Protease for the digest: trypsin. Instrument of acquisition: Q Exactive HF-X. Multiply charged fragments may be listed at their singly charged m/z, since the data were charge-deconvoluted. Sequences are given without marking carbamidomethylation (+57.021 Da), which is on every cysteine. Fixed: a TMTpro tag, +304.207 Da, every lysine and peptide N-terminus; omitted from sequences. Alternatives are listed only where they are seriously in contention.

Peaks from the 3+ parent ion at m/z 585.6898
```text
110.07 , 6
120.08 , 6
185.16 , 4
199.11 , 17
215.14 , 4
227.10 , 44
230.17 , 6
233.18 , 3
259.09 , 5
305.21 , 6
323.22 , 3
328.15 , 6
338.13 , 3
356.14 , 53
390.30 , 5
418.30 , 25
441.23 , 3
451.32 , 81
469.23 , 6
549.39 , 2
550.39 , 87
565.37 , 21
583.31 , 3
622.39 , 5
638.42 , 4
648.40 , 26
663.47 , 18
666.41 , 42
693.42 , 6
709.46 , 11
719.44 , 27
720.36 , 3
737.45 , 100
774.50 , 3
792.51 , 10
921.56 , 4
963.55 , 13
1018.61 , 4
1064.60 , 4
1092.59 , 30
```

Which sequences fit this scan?
#1 LFTAPEEIVK, probability 99%

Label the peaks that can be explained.
451.32 y1+, 550.39 y2+, 663.47 y3+, 792.51 y4+, 921.56 y5+, 1018.61 y6+, 418.30 b1+, 565.37 b2+, 666.41 b3+, 737.45 b4+, 963.55 b6+, 1092.59 b7+, 774.50 y4-H2O+, 648.40 b3-H2O+, 719.44 b4-H2O+, 390.30 a1+, 638.42 a3+, 709.46 a4+, 1064.60 a7+, 199.11 internal-PE-CO, 227.10 internal-PE, 259.09 internal-EE, 338.13 internal-PEE-H2O, 356.14 internal-PEE, 469.23 internal-PEEI, 120.08 immonium F, 305.21 tag ion

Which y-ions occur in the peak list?
y1, y2, y3, y4, y5 and y6.

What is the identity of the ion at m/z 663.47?
m/z 663.47 is assigned as y3+, that is, the last 3 residues (IVK), charge 1+.

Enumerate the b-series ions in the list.
b1, b2, b3, b4, b6 and b7.